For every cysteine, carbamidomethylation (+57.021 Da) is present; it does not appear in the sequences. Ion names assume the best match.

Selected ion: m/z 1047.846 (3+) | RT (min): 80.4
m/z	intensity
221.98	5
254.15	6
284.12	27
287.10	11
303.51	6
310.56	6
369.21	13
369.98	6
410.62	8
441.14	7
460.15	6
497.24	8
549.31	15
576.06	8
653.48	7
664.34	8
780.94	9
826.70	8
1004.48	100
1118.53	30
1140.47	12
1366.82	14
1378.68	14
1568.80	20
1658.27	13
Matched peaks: y4 at 549.31, y5 +D at 664.34, y8 +PNE at 1004.48, y9 +N at 1118.53, y11 +FL at 1378.68, b4 at 460.15, int DGN at 287.10
Best candidate: [+42.0106]-MDGNPSTLSILSDKYVFLNPNEDQFVR - 0.60
Precursor neutral mass: 3140.516 Da

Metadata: Taxonomy: Schistosoma mansoni. Proteins were subjected to digestion with trypsin.